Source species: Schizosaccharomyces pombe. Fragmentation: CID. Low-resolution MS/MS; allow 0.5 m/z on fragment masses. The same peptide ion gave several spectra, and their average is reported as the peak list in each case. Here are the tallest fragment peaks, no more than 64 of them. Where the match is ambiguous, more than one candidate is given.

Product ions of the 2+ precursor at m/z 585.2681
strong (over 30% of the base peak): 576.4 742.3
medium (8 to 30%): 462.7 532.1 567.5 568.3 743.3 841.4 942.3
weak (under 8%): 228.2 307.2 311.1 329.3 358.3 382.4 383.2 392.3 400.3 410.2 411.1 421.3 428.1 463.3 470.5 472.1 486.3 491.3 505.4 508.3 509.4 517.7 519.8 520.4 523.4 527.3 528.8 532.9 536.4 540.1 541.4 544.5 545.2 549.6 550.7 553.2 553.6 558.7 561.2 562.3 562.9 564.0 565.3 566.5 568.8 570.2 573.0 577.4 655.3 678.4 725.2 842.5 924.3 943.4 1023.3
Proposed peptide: LNTVSM[Oxidation]SNC[Carbamidomethyl]K
Reliability: very high
Interpreted peaks: [(576.4, "p-18^2"), (742.3, "y6"), (942.3, "y8"), (841.4, "y7"), (462.7, "y8-18^2"), (743.3, "y6 13C"), (410.2, "b4-18"), (943.4, "y8 13C"), (508.3, "y4"), (655.3, "y5"), (228.2, "b2"), (329.3, "b3"), (528.8, "y9^2"), (842.5, "y7 13C"), (509.4, "y4 13C")]